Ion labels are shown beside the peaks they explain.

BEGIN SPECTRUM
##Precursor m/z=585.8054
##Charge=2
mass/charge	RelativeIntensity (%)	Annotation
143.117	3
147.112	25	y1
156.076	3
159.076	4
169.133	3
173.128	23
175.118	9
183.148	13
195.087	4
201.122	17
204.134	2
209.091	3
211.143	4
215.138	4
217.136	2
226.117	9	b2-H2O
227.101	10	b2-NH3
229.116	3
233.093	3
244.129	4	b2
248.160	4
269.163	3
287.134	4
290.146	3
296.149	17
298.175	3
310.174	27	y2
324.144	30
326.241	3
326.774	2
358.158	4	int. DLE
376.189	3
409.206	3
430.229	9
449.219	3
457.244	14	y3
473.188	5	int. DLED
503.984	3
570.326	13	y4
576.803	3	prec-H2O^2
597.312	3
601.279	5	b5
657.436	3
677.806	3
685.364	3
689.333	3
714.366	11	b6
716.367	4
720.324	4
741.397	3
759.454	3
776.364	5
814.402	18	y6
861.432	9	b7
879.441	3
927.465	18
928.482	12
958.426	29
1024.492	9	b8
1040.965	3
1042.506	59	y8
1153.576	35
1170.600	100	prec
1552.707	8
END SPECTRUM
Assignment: KDLEDLFYK
Chance of being right: 0.99
Formula: C55H83N11O17; Theoretical neutral mass: 1169.5968 Da; Mass error: -0.5 ppm; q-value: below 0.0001; Source protein: Serine/arginine-rich splicing factor 9 (SRSF9, Q13242); Measured neutral mass: 1169.596 Da; Residues the ladder does not order: E4-D5

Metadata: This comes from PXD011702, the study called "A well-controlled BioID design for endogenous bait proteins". Sampled organism(s): Homo sapiens. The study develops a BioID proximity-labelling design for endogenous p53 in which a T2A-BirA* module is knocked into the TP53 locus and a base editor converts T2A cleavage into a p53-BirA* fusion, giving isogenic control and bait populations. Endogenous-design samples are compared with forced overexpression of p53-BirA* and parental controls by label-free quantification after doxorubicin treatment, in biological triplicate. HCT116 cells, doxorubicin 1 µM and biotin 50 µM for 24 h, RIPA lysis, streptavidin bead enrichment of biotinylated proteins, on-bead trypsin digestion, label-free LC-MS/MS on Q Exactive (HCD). Sample conditions: strain: HCT116; material: cells; treatment: doxorubicin and biotin; dose: doxorubicin 1 µM; biotin 50 µM; time: 24 h; medium: McCoy's 5A with dialyzed FBS; extract: streptavidin enrichment of biotinylated proteins. Protease for the digest: trypsin. Acquired on Q Exactive. Fragments with a clear isotope pattern were recalculated as singly charged ions.